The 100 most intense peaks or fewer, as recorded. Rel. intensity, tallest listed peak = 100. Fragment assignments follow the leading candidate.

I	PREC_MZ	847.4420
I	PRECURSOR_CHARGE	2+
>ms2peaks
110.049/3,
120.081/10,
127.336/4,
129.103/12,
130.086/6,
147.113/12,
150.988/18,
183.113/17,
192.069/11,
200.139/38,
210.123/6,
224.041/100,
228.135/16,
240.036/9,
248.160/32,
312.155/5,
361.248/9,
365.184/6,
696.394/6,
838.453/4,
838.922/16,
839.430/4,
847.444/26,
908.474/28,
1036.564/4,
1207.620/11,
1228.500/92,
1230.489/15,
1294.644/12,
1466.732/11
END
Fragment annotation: y1 147.113; y2 248.160; y3 361.248; y6 696.394; y8 908.474; y9 1036.564; y11 1207.620; y12 1294.644; y14 1466.732; b2 228.135; y1-H2O 129.103; y1-NH3 130.086; b2-H2O 210.123; b3-NH3 312.155; a2 200.139; precursor-H2O 2+ 838.453; precursor-NH3 2+ 838.922; precursor 2+ 847.444; F immonium 120.081; precursor-NH3 2+ M+1 839.430
Assignment: QVTASGNKPDTSFITK, probability 0.50; alternatively QVTASGNKPDTSFLTK, probability 0.50
Mass alone cannot separate the I and L versions.

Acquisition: Taxon: Bacillus subtilis subsp. subtilis str. 168. Recorded for this sample: strain: 168. The peptides result from digestion with trypsin. MS used: Q Exactive.